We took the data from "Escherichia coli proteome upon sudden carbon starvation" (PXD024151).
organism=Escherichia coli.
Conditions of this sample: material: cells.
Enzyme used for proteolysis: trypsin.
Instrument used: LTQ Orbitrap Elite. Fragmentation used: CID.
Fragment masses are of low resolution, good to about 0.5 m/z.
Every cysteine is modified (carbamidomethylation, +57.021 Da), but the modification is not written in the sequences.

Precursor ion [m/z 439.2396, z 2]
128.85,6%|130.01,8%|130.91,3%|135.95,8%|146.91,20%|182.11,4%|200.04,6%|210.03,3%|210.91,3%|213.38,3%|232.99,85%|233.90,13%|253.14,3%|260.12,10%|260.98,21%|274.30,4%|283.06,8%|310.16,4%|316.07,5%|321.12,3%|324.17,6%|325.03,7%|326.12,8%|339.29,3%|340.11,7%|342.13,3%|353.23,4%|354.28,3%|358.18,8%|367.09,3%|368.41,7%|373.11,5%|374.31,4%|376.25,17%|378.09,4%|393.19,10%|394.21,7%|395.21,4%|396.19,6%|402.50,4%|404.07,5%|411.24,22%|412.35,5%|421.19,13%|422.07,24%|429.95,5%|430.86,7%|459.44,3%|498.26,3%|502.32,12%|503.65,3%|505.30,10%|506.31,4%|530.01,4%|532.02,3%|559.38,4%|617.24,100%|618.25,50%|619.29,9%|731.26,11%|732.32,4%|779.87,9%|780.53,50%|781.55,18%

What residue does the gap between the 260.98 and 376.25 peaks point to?
Taking the difference yields 115.27, in agreement with aspartate (D), residue mass 115.03.

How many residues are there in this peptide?
A total of 7 residues.

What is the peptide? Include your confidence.
- PYDEIIK, probability 99%

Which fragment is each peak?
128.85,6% [?]|130.01,8% [y1-NH3]|130.91,3% [?]|135.95,8% [immonium Y]|146.91,20% [y1]|182.11,4% [?]|200.04,6% [?]|210.03,3% [?]|210.91,3% [?]|213.38,3% [?]|232.99,85% [a2]|233.90,13% [?]|253.14,3% [?]|260.12,10% [y2]|260.98,21% [b2]|274.30,4% [?]|283.06,8% [?]|310.16,4% [?]|316.07,5% [?]|321.12,3% [?]|324.17,6% [?]|325.03,7% [?]|326.12,8% [?]|339.29,3% [?]|340.11,7% [?]|342.13,3% [?]|353.23,4% [?]|354.28,3% [?]|358.18,8% [b3-H2O]|367.09,3% [?]|368.41,7% [?]|373.11,5% [y3]|374.31,4% [?]|376.25,17% [b3]|378.09,4% [?]|393.19,10% [?]|394.21,7% [?]|395.21,4% [?]|396.19,6% [?]|402.50,4% [?]|404.07,5% [?]|411.24,22% [?]|412.35,5% [?]|421.19,13% [?]|422.07,24% [?]|429.95,5% [?]|430.86,7% [?]|459.44,3% [?]|498.26,3% [?]|502.32,12% [y4]|503.65,3% [?]|505.30,10% [b4]|506.31,4% [b4 isotope]|530.01,4% [?]|532.02,3% [?]|559.38,4% [?]|617.24,100% [y5]|618.25,50% [?]|619.29,9% [?]|731.26,11% [b6]|732.32,4% [b6 isotope]|779.87,9% [?]|780.53,50% [y6]|781.55,18% [y6 isotope]